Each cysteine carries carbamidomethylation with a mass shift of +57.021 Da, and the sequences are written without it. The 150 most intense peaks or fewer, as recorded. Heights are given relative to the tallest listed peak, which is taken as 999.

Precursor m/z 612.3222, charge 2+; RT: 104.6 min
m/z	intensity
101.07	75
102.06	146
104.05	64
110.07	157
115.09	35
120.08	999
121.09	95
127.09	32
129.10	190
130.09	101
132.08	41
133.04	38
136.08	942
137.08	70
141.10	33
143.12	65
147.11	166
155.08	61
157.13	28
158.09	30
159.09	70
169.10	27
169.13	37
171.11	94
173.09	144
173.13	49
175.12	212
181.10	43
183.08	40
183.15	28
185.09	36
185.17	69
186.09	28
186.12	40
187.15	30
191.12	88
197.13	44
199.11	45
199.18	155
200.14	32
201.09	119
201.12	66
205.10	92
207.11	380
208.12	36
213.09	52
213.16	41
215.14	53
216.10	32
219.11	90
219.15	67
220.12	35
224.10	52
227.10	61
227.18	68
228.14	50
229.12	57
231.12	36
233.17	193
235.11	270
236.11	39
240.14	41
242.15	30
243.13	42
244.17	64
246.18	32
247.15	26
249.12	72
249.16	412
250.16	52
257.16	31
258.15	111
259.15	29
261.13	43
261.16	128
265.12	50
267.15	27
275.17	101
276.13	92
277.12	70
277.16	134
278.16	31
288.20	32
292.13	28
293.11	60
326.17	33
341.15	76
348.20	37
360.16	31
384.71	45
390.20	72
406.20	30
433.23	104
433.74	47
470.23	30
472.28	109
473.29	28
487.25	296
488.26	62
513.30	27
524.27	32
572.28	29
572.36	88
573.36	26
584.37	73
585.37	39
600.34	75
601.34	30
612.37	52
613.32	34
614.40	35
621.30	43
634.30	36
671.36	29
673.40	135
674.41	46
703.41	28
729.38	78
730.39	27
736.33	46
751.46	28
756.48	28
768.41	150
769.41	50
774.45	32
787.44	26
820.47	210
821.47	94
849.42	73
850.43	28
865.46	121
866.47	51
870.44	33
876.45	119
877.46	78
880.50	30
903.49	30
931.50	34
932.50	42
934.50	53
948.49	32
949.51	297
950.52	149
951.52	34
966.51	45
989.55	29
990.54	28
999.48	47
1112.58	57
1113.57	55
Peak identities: y1 147.11, y2 275.17, y3 390.20, y4 487.25, y5 600.34, y6 729.38, y7 876.45, y8 989.55, b2 235.11, b3 348.20, y1-H2O 129.10, y1-NH3 130.09, y2-H2O 257.16, y2-NH3 258.15, y4-NH3 470.23, a2 207.11, int LPD 326.17, int PDQ 341.15, Q immonium 101.07, E immonium 102.06, F immonium 120.08, Y immonium 136.08, F immonium iso1 121.09, Y immonium iso1 137.08, a2 iso1 208.12, b2 iso1 236.11, y2-NH3 iso1 259.15, y4 iso1 488.26, y5 iso1 601.34, y6 iso1 730.39, y7 iso1 877.46, y8 iso1 990.54
Interpretation: AYLFELPDQK (0.99)
Molecular formula: C58H86N12O17; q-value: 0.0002; Protein match: 1-phosphatidylinositol 4-kinase (STT4, A0A1D8PTE0); Residues: 119-128; Taxon: Candida albicans; Measured neutral mass: 1222.630 Da; Residues whose order the peaks leave open: A1-Y2

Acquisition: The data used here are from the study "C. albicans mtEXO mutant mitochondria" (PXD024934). The sample comes from Candida albicans. Conditions of this sample: material: isolated mitochondria; extract: FASP trypsin digest. Peptides were generated by digestion with trypsin. Instrument: LTQ Orbitrap Elite; fragmentation: HCD.